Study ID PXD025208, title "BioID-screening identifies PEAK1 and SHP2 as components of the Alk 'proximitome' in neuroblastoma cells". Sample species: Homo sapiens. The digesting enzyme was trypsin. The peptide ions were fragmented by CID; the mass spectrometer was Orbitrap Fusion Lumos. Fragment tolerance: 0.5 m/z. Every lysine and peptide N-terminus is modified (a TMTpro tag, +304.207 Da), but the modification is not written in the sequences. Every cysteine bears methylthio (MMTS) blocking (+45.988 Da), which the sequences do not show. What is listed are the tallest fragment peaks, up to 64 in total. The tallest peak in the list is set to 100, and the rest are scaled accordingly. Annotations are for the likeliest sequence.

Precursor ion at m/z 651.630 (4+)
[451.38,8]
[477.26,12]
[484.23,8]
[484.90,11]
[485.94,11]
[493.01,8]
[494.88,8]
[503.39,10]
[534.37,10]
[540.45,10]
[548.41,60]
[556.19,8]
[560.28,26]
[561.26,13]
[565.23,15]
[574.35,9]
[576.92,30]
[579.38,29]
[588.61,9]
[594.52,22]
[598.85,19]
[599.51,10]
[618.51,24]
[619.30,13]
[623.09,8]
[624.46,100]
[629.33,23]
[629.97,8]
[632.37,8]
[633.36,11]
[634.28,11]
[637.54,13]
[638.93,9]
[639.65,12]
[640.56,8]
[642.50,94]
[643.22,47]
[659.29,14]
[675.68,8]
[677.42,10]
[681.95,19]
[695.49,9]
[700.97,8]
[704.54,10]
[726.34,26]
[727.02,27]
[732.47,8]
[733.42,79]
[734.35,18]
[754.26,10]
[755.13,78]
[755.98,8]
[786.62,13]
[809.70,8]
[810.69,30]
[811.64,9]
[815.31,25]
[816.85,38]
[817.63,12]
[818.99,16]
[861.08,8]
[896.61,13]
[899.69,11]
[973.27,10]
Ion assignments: 451.38 y1+, 484.23 b6++, 548.41 b7++, 576.92 b8++, 624.46 y12+++, 704.54 b11++, 733.42 b4+, 734.35 b4+ isotope, 755.13 y9++, 818.99 y10++, 861.08 b14++
Sequence: VSLEPHQGPGTPESKK
Probability correct: 0.99
Formula: C97[13C]21H194N24[15N]6O34; Share of listed intensity explained: 33%; Backbone bonds with an ion: 7 of 15; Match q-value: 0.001; Protein's organism: Homo sapiens; Observed mass: 2602.491 Da